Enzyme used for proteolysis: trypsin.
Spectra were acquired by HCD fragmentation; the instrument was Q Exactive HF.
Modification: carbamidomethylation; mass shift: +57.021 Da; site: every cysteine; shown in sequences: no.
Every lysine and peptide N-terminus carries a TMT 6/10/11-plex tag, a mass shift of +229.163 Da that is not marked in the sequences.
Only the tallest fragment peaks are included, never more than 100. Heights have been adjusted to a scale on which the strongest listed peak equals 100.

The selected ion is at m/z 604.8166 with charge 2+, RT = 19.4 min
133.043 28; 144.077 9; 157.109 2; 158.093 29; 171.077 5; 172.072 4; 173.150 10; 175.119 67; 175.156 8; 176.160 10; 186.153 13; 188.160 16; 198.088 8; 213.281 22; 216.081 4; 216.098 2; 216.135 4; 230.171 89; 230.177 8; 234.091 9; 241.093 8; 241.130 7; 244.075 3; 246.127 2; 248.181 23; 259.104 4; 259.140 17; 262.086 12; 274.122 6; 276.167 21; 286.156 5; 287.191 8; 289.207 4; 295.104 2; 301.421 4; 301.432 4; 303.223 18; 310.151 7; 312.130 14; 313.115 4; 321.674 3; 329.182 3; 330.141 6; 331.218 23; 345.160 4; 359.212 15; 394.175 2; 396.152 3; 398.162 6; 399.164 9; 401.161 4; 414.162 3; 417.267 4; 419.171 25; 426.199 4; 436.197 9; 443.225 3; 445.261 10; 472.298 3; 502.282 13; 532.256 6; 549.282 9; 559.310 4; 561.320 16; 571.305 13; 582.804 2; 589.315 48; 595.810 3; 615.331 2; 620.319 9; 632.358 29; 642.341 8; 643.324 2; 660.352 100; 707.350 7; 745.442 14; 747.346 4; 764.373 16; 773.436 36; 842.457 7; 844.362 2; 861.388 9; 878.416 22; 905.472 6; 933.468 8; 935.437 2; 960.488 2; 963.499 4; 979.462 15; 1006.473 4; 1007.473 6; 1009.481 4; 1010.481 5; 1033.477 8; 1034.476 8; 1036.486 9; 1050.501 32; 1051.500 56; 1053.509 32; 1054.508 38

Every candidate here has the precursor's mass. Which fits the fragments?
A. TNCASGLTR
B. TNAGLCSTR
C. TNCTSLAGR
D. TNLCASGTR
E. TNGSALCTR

E, peptide TNGSALCTR. b and y ions matched to peaks: 7 for A, 7 for B, 5 for C, 7 for D and 15 for E.

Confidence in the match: 0.99
Ions assigned: 660.352: b5 | 230.171: tag ion | 175.119: y1 | 589.315: b4 | 773.436: b6 | 158.093: y1-17 | 632.358: a5 | 133.043: immonium C(cam) | 419.171: y3-17 | 331.218: b1 | 878.416: y8 | 276.167: y2 | 303.223: a1 | 259.140: y2-17 | 764.373: y7 | 561.320: a4 | 745.442: a6 | 571.305: b4-18 | 502.282: b3 | 262.086: internal-CT | 445.261: b2 | 549.282: y4 | 861.388: y8-17 | 234.091: internal-CT-28 | 436.197: y3 | 620.319: y5 | 144.077: internal-NG-28 | 642.341: b5-18 | 933.468: b7 | 198.088: internal-GSA-18 | 241.093: internal-NGS-18 | 707.350: y6 | 532.256: y4-17 | 274.122: internal-LC | 905.472: a7 | 330.141: internal-NGSA | 259.104: internal-NGS | 747.346: y7-17 | 345.160: internal-ALC | 417.267: a2 | 172.072: internal-NG | 244.075: internal-CT-18 | 329.182: internal-GSAL | 595.810: parent-18^2 | 216.098: internal-GSA | 246.127: internal-LC-28 | 643.324: b5-17 | 157.109: y1-18